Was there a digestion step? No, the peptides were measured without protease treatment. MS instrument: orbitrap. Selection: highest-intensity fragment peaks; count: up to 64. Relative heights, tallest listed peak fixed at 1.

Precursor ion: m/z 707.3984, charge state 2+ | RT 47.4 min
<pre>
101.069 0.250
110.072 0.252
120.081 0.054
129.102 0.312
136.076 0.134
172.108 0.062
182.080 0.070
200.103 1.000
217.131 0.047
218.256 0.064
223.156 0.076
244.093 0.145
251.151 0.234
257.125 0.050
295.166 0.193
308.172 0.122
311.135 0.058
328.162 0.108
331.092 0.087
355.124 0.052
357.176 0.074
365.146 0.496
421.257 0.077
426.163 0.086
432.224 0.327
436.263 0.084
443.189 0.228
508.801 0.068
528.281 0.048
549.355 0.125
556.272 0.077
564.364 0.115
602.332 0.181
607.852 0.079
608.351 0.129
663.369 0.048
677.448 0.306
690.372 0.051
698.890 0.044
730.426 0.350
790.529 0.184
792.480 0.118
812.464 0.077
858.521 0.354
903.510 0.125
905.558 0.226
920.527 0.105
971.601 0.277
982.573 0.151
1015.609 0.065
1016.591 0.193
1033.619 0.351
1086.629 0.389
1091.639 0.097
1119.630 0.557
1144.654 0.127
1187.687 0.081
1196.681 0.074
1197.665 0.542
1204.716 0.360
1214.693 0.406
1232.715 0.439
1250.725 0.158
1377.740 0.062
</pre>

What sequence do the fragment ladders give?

The precursor has m/z 707.3984 and charge 2+, which gives a neutral mass of 1412.782 Da.

Take water plus a proton (19.018) as the start and read the y series from the C-terminus:
y1 182.080: +163.062 = Y
y2 295.166: +113.086 = L/I
y3 432.224: +137.058 = H
y5 602.332: +170.108 = a gap that may be A + V, or G + L/I (this step gives no order)
y6 730.426: +128.094 = K
y7 858.521: +128.095 = K
y8 971.601: +113.080 = L/I
y9 1086.629: +115.028 = D
y10 1214.693: +128.064 = Q
MH+ exceeds the last y ion by 199.10, corresponding to a gap that may be A + Q (this step gives no order)

b ladder, read from the N-terminal end, beginning with a proton (1.007):
b2 200.103: +199.096 = a gap that may be A + Q (this step gives no order)
b3 328.162: +128.059 = Q
b4 443.189: +115.027 = D
b5 556.272: +113.083 = L/I
b7 812.464: +256.192 = a gap consistent with K + K
b9 982.573: +170.109 = a gap that may be A + V, or G + L/I (this step gives no order)
b10 1119.630: +137.057 = H
b11 1232.715: +113.085 = L/I
Last b ion to whole peptide (MH+, less water): 163.06 = Y

What the steps support is <199.096>QDLKK<170.109>HLY; they leave the rest open. L stands for leucine or isoleucine, which have the same mass.

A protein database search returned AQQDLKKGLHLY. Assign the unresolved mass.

- AQ: calculated 199.096, observed 199.096
- GL: calculated 170.106, observed 170.109
The peptide's calculated mass is 1412.778 Da.

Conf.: secure
Fragment ions:
200.10	b2
1119.63	b10
1197.67	y10-NH3
1232.72	b11
1214.69	y10
1086.63	y9
1204.72	a11
858.52	y7
730.43	y6
432.22	y3
971.60	y8
110.07	imm H
101.07	imm Q
251.15	LH internal
443.19	b4
295.17	y2
602.33	y5
982.57	b9
244.09	QD internal
136.08	imm Y
608.35	b11-NH3++
308.17	GLH internal
328.16	b3
1091.64	a10
426.16	b4-NH3
607.85	y10++
421.26	GLHL internal
556.27	b5
812.46	b7
223.16	LH-CO internal
357.18	QDL internal
1196.68	y10-H2O
182.08	y1
172.11	a2
311.14	b3-NH3
257.13	QQ internal
528.28	a5
663.37	y11-NH3++
698.89	p-NH3++